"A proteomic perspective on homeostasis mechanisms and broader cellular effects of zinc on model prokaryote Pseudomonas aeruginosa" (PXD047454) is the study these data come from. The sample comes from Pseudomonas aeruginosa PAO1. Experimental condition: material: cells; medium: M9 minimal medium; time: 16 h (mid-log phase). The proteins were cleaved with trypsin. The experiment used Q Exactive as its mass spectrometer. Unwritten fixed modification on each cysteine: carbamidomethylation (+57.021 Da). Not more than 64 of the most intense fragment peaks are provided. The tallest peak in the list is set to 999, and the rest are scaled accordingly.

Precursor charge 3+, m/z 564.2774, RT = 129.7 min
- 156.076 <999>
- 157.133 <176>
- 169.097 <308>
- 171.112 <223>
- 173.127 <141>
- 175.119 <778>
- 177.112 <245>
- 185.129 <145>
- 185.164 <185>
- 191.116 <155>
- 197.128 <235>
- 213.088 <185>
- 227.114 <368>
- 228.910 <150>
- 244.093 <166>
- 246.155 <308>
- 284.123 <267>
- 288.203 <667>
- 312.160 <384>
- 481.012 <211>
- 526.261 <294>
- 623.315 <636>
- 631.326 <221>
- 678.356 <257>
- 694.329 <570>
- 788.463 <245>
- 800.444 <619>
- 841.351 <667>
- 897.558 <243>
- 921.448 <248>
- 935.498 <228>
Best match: GGEALLHGDAFPDALAH
How sure: strong
Modified residues: none
Molecular formula: C75H111N21O24
Calculated mass: 1689.8111 Da
Error: -0.4 ppm
Intensity explained: 34%
Cleavages seen: 7 of 16
Precursor neutral mass: 1689.810 Da
Peptide ends: one end was not made by the enzyme
Order not fixed by the main ion series: G1-E3, A4-H7, G8-A10, D13-L15
Ion assignments: 156.076 -> y1, 227.114 -> y2, 526.261 -> y5, 623.315 -> y6, 312.160 -> y6++, 244.093 -> b3, 678.356 -> b7, 921.448 -> b10, 284.123 -> internal PDA